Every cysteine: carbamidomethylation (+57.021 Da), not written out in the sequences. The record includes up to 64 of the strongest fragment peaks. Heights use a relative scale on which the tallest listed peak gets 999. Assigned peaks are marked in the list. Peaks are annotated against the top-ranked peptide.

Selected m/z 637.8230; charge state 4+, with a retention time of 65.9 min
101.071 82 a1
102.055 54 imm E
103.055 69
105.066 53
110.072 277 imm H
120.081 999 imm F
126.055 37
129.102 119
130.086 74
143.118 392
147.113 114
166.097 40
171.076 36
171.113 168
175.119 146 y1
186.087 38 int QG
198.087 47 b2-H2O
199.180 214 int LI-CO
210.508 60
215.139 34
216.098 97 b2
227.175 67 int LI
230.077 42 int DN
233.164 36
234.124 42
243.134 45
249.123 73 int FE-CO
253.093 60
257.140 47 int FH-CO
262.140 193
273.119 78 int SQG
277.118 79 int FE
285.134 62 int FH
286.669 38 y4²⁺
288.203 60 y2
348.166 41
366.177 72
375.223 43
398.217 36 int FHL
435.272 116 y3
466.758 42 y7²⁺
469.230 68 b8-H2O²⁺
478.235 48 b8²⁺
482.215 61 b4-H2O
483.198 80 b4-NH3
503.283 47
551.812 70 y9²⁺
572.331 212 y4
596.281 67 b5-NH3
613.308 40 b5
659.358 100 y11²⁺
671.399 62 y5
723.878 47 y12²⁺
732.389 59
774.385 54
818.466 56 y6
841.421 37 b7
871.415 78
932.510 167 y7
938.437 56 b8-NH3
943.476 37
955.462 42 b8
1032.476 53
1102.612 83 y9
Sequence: QSFHLIDNFESQGINFVHFLR (confidence 0.99)
PTMs: none
Monoisotopic mass: 2547.2659 Da
Mass error: -1.2 ppm
Matched intensity: 66%
Bonds covered: 14 of 20
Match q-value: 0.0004
Order not fixed by the main ion series: Q1-S2, F3-L5, I6-D7, S11-Q12, G13-I14
Probable second peptide in the scan: AVLDHFFSDFTQQLDK/3 at m/z 637.65, with 147.113 (y1) | 171.113 (b2) | 262.140 (y2) | 375.223 (y3) | 503.283 (y4) | 732.389 (y6) | 1032.476 (b9)

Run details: Cleaved with trypsin. Mass spectrometer: Q Exactive.